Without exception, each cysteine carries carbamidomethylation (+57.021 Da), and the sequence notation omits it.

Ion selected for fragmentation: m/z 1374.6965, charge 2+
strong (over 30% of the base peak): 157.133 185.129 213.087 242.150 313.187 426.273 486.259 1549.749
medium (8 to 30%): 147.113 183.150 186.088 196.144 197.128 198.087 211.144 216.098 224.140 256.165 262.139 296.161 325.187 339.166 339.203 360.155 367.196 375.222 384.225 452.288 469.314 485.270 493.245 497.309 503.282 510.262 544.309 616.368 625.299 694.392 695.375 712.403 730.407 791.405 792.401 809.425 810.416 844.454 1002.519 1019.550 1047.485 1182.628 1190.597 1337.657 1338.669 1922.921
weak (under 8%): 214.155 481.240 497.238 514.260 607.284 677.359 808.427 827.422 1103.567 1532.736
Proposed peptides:
  ALQLANTNPLYPDFSTSANNIQIDK	high, 99%
Modified residues: none; Molecular formula: C121H190N32O41; Calculated monoisotopic mass: 2747.3766 Da; Matched intensity: 75%; Cleavages seen: 17 of 24; Protein match: N-acetylgalactosamine kinase (GALK2, Q01415); Position in protein: 78-102
Fragment assignments:
  313.187 b(3)
  1549.749 y(14)
  242.150 LQ internal
  185.129 b(2)
  157.133 a(2)
  426.273 b(4)
  213.087 PD internal
  486.259 y(4)-17
  211.144 PL internal
  262.139 y(2)
  183.150 PL-28 internal
  809.425 b(8)-17
  497.309 b(5)
  503.282 y(4)
  216.098 NT internal
  1002.519 y(9)
  616.368 y(5)
  695.375 b(7)-17
  375.222 y(3)
  844.454 y(7)
  1190.597 y(11)
  296.161 b(3)-17
  485.270 y(4)-18
  730.407 y(6)
  694.392 b(7)-18
  325.187 NPL internal
  1182.628 b(11)-17
  1338.669 y(12) isotope
  1337.657 y(12)
  198.087 NT-18 internal
  360.155 PDF internal
  186.088 AN internal
  147.113 y(1)
  469.314 a(5)
  1019.550 b(10)-17
  712.403 b(7)
  1103.567 y(10)
  808.427 b(8)-18
  214.155 LQ-28 internal
  1532.736 y(14)-17
  827.422 y(7)-17

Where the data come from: The sample was prepared from Homo sapiens. Fragmentation type: HCD.